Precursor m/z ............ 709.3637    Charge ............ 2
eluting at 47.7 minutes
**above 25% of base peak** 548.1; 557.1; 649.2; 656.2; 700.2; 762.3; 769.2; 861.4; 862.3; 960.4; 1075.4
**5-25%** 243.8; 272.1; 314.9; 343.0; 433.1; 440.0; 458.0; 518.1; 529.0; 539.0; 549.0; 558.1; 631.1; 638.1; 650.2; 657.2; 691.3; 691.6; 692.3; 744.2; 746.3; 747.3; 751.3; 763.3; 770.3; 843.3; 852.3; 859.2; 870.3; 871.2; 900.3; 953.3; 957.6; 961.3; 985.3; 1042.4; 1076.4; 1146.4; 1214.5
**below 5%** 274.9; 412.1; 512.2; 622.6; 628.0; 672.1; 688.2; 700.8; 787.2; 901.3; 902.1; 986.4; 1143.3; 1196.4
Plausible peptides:
#1 AGDVDVVLTDGTAGK | confident, 99%
Chemical formula: C59H100N16O24
Calculated monoisotopic mass: 1416.7096 Da
Error: +2.3 ppm
Intensity explained: 83%
Bonds covered: 10 of 14
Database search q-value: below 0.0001
Neutral mass: 1416.713 Da
Order not shown by the fragments: A1-V4, G14-K15
Identified fragments:
- y3, 274.9
- y5, 433.1
- y6, 548.1
- y7, 649.2
- y8, 762.3
- y9, 861.4
- y10, 960.4
- y11, 1075.4
- b4, 343.0
- b5, 458.0
- b6, 557.1
- b7, 656.2
- b8, 769.2
- b9, 870.3
- b10, 985.3
- b11, 1042.4
- b12, 1143.3
- b13, 1214.5
- y7-H2O, 631.1
- y8-H2O, 744.2
- y9-H2O, 843.3
- b5-H2O, 440.0
- b6-H2O, 539.0
- b7-H2O, 638.1
- b8-H2O, 751.3
- b9-H2O, 852.3
- b13-H2O, 1196.4
- a4, 314.9
- p-H2O(2+), 700.2
- y6 13C, 549.0
- b6 13C, 558.1
- y7 13C, 650.2
- b7 13C, 657.2
- y8 13C, 763.3
- b8 13C, 770.3
- y9 13C, 862.3
- b9 13C, 871.2
- y10 13C, 961.3
- b10 13C, 986.4
- y11 13C, 1076.4

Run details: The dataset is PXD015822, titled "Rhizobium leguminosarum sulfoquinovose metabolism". Organism of origin: Rhizobium cf. leguminosarum. The study examines how Rhizobium leguminosarum metabolises sulfoquinovose by comparing whole-cell proteomes of cultures grown with and without sulfoquinovose. Five biological replicates per growth condition were analysed by label-free quantification. Sample details: material: whole cell lysate; treatment: sulfoquinovose. Proteins were digested with trypsin. Instrument: LTQ Orbitrap Elite (fragmentation by CID). Expect fragment mass errors of up to 0.5 m/z.